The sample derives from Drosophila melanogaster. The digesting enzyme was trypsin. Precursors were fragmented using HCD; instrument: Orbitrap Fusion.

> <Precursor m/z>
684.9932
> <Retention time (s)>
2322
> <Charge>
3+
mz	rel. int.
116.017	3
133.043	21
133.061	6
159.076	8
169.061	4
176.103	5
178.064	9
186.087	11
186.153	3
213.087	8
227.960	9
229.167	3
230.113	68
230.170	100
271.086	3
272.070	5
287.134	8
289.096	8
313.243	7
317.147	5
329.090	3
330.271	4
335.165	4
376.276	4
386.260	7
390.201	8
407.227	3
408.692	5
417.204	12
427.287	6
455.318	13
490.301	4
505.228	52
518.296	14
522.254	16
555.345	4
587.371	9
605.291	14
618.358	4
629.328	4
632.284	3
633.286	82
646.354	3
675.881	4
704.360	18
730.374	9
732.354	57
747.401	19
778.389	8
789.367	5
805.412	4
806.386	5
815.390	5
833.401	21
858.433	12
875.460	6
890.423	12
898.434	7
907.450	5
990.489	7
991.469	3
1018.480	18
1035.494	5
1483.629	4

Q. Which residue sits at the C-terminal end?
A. Asparagine [N].

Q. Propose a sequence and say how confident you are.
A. (+229.16)-C(+57.02)DQVTGQC(+57.02)QC(+57.02)K(+229.16)PN
Confidence: confident

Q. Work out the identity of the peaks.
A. 133.043 [imm. C(cam)], 133.061 [y1], 159.076 [int TG], 186.087 [int GQ], 213.087 [y2-NH3], 230.113 [y2], 230.170 [whole tag], 287.134 [int TGQ], 289.096 [int QC(+57.02)], 390.201 [b1], 455.318 [int K(+229.16)P], 490.301 [int C(+57.02)K(+229.16)-CO], 505.228 [b2], 518.296 [int C(+57.02)K(+229.16)], 587.371 [y3], 605.291 [a3], 633.286 [b3], 646.354 [int QC(+57.02)K(+229.16)], 704.360 [a4], 730.374 [y4-NH3], 732.354 [b4], 747.401 [y4], 805.412 [a5], 806.386 [int C(+57.02)QC(+57.02)K(+229.16)], 815.390 [b5-H2O], 833.401 [b5], 858.433 [y5-NH3], 875.460 [y5], 890.423 [b6], 990.489 [a7], 1018.480 [b7], 1035.494 [y6]

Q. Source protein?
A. Laminin subunit gamma-1 (LanB2, P15215), residues 919 to 931.

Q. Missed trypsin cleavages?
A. No missed cleavages.

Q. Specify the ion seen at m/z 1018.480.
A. The peak at m/z 1018.480 comes from b7, that is, the first 7 residues (CDQVTGQ), charge 1+.

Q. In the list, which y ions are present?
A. y1, y2, y3, y4, y5 and y6.